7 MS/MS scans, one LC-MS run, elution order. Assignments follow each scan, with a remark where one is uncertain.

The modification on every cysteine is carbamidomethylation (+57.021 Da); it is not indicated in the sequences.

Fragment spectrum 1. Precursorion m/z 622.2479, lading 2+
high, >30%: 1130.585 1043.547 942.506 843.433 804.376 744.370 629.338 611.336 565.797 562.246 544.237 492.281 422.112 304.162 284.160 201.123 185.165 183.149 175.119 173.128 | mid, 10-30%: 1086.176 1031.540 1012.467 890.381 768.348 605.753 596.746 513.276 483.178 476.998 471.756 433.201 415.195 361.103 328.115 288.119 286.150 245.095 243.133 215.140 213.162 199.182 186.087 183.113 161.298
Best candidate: unidentified
Part of the spectrum fits: ISTVVDHPFTK [z=2] - b2 201.123, y4 492.281, y5 629.338, y6 744.370, y7 843.433, y8 942.506, y9 1043.547, y10 1130.585

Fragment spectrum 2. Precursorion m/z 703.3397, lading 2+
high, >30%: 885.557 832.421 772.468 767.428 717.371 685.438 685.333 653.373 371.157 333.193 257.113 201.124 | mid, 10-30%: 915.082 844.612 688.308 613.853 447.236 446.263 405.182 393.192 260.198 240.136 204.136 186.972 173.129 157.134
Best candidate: not identified

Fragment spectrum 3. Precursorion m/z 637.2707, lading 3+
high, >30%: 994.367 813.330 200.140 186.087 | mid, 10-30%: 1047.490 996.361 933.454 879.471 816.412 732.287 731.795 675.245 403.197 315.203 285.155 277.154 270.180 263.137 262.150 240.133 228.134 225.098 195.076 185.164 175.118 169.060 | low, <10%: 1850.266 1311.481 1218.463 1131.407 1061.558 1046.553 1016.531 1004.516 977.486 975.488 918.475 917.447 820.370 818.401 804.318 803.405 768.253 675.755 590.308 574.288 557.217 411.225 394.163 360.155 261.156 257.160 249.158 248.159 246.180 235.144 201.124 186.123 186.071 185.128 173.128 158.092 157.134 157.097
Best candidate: unknown

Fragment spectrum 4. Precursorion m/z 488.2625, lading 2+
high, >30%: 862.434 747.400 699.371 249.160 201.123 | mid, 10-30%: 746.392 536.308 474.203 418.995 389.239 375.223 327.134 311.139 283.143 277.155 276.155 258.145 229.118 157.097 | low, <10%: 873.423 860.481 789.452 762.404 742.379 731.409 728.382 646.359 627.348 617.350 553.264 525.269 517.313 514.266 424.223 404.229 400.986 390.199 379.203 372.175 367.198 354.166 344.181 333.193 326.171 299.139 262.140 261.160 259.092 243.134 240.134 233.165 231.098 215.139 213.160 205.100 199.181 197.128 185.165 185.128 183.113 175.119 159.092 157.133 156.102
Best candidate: LYYFLEK (confidence 90%)
Modified residues: none
Explained intensity: 41%
Organism: Aquifex aeolicus
Order not fixed by the main ion series: E6-K7
Marked peaks:
| m/z | ion |
|---|---|
| 249.160 | a2 |
| 258.145 | y2-H2O |
| 276.155 | y2 |
| 277.155 | b2 |
| 389.239 | y3 |
| 390.199 | internal FLE |
| 424.223 | internal YFL |
| 474.203 | internal YYF |
| 536.308 | y4 |
| 553.264 | internal YFLE |
| 699.371 | y5 |
| 862.434 | y6 |

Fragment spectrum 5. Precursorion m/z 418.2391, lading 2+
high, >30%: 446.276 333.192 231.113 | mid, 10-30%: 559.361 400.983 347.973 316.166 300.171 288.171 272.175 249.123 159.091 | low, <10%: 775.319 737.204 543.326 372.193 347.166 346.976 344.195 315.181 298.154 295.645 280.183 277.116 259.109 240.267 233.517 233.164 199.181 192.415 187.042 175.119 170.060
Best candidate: unknown

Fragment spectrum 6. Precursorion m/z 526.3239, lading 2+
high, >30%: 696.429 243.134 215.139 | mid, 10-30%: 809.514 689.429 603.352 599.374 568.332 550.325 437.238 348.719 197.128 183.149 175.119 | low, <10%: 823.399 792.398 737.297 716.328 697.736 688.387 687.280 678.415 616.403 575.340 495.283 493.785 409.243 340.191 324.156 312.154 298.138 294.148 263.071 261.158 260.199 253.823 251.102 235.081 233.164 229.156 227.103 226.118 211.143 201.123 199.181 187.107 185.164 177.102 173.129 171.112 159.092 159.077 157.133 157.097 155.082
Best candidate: unassigned

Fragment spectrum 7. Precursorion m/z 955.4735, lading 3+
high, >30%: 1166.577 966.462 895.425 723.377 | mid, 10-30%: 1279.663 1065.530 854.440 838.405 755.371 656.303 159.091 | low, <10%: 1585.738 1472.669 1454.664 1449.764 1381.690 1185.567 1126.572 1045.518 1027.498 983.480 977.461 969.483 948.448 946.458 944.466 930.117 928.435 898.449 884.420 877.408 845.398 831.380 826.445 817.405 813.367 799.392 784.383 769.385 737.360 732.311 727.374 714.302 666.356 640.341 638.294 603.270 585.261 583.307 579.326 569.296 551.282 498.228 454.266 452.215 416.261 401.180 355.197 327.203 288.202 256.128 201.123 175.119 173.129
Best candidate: no confident match

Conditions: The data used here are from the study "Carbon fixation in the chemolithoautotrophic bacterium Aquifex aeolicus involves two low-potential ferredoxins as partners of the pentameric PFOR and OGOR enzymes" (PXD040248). The sample originates from Aquifex aeolicus. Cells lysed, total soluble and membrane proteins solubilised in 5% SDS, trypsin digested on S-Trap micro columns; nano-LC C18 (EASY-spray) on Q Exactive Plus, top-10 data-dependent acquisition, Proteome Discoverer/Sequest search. Sample conditions: strain: VF5; material: cells; medium: SME mineral medium with thiosulfate under H2/CO2; time: late exponential phase; extract: total protein extract (5% SDS), S-Trap digestion. Proteins were digested with trypsin. MS2 fragmentation method: HCD.